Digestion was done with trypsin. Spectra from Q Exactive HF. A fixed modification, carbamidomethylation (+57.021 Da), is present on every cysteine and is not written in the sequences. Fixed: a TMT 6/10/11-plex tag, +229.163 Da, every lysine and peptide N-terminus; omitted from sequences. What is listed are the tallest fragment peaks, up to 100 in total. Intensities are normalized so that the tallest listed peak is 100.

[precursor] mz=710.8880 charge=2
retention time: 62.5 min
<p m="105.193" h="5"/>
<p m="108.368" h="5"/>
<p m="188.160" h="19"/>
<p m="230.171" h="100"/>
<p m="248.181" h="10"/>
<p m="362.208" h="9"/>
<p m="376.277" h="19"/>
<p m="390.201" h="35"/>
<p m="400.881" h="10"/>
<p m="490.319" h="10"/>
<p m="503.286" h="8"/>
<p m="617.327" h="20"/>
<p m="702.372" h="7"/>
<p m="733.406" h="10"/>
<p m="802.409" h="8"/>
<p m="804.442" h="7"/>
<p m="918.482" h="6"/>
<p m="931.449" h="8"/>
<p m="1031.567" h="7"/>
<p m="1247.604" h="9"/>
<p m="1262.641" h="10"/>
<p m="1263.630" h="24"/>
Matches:
1. CLNANENK, confident, 99%
Mods: only the fixed ones | Molecular formula: C53[13C]8H103N15[15N]2O19S | Theoretical neutral mass: 1419.7546 Da | Bonds covered: 7 of 7 | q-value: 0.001 | Neutral mass: 1419.761 Da | Peptide ends: one end was not made by the enzyme | Order taken from the database: none
Assignments: 376.277 [y1], 490.319 [y2], 733.406 [y4], 804.442 [y5], 918.482 [y6], 1031.567 [y7], 390.201 [b1], 503.286 [b2], 617.327 [b3], 802.409 [b5], 931.449 [b6], 362.208 [a1], 702.372 [prec-NH3^2], 230.171 [cleaved tag]